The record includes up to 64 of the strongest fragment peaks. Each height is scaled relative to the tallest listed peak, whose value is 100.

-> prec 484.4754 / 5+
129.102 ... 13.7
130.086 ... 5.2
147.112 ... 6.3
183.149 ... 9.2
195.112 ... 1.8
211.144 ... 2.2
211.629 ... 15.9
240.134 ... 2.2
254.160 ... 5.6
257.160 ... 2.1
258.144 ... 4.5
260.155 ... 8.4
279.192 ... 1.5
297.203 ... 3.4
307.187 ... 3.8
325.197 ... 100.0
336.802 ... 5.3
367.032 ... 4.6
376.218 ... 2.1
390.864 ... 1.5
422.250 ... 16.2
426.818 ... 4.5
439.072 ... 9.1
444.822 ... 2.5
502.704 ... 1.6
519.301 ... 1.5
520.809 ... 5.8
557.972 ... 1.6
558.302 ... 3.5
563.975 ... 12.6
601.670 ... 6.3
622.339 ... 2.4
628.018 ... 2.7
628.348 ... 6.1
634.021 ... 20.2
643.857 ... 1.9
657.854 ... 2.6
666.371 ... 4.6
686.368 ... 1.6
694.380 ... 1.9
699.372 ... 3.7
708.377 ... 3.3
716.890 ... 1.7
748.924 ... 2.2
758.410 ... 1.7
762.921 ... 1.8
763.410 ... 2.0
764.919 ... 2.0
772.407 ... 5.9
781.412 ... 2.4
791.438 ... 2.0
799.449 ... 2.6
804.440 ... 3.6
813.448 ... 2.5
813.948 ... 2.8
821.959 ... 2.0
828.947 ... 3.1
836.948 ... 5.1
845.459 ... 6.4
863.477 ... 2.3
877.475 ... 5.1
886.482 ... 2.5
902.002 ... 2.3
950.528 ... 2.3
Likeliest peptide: RPAPPPISGGGYRARPAKAAATQK
ID confidence: good
Modified residues: none; Calculated mass: 2417.3404 Da; Precursor error: +0.1 ppm; Matched intensity: 71%; Protein: Fibrinogen beta chain (FGB, P02675); Protein positions: 60-83; Residues whose order the peaks leave open: R1-P2, S8-A21, T22-Q23
Peaks accounted for: b3+ at 325.197 | y19+++ at 634.021 | b4+ at 422.250 | b4++ at 211.629 | y1-H2O+ at 129.102 | y17+++ at 563.975 | internal PI-CO at 183.149 | b5++ at 260.155 | y17++ at 845.459 | y18+++ at 601.670 | y1+ at 147.112 | b2+ at 254.160 | y1-NH3+ at 130.086 | y17-NH3++ at 836.948 | y20+++ at 666.371 | y2-NH3+ at 258.144 | b3-H2O+ at 307.187 | a3+ at 297.203 | b8-NH3+ at 799.449 | y18++ at 902.002 | y19++ at 950.528 | internal PI at 211.144 | y3+ at 376.218 | y2-H2O+ at 257.160 | y15-NH3++ at 764.919 | internal PP at 195.112 | b15-H2O++ at 758.410 | b5+ at 519.301

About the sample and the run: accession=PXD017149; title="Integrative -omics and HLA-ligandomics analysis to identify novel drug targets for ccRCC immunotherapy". Species: Homo sapiens. Conditions of this sample: material: tumor tissue; clinical group: clear cell renal cell carcinoma; extract: HLA class II peptides (Tü39 and L243 immunoprecipitation). Was there a digestion step? No, the peptides were measured without protease treatment. The measurements used LTQ Orbitrap as the mass spectrometer and HCD for fragmentation.